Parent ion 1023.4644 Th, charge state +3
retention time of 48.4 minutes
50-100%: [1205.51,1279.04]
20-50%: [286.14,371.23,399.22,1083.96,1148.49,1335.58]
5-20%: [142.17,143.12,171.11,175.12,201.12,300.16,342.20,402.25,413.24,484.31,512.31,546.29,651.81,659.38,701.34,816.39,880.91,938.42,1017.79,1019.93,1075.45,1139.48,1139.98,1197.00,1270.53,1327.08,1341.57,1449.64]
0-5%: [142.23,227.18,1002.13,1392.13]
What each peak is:
175.12 y1 +R
402.25 y3 +VQ
651.81 y10^2+
701.34 y11^2+ +V
816.39 y13^2+ +TE
880.91 y14^2+ +E
938.42 y15^2+ +D
1019.93 y16^2+ +M(diox)
1083.96 y17^2+ +Q
1148.49 y18^2+ +E
1205.51 y19^2+ +N
1279.04 y20^2+ +F
1335.58 y21^2+ +L
1392.13 y22^2+ +I
1449.64 y23^2+ +D
171.11 b2 +VA
286.14 b3 +D
399.22 b4 +I
512.31 b5 +L
659.38 b6 +F
1075.45 y17-17^2+
1139.98 y18-17^2+
1197.00 y19-17^2+
1270.53 y20-17^2+
1327.08 y21-17^2+
143.12 a2
371.23 a4
484.31 a5
1017.79 parent-17^3+
227.18 internal IL
300.16 internal ADI
342.20 internal DIL
413.24 internal ADIL
Call: VADILFNEQM(diox)DETEVEERNEQDVQR
Posterior probability: 0.90
Alternative assignments: none
PTMs: dioxidation on M10 | Chemical formula: C125H198N36O52S | Monoisotopic mass: 3067.3677 Da | Share of listed intensity explained: 93% | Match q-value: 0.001 | From protein: Condensin complex subunit dpy-26 (dpy-26, G5EGE9) | Organism: Caenorhabditis elegans | Residues whose order the peaks leave open: V1-A2, T13-E14, E16-D22, V23-Q24

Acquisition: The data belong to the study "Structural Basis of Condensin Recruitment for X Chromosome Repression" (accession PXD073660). Species sampled: Caenorhabditis elegans. The sample: treatment: BS3 cross-linking; dose: 0.5 mM BS3; extract: in-gel trypsin digest of cross-linked bands. Proteolysis was carried out with trypsin. Analysis was carried out on Orbitrap Ascend.